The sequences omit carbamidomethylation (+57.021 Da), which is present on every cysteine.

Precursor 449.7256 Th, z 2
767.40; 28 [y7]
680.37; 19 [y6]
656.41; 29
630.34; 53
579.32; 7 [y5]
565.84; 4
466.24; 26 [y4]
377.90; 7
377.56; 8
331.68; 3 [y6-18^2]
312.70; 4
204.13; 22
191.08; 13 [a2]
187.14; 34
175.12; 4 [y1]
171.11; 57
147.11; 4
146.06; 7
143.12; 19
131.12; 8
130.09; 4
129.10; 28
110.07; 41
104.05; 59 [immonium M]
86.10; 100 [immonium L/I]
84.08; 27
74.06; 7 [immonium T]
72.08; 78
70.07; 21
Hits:
* MSTLSGFR (prob. 99%)
PTMs: none | Calculated monoisotopic mass: 897.4378 Da | Error: -1.3 ppm | Matched intensity: 37% | Bond coverage: 5 of 7 | Protein's organism: Pseudomonas putida | Precursor neutral mass: 897.437 Da

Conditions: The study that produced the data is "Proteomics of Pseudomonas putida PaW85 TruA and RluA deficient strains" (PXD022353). In terms of species, the sample is from Pseudomonas putida KT2440. Recorded for this sample: strain: PaW85 (KT2440 isogenic); material: whole cells; genotype: rluA deletion; medium: M9 glucose + casamino acids; time: mid-log phase. Protease: trypsin. The mass spectrometer used for acquisition was LTQ Orbitrap XL.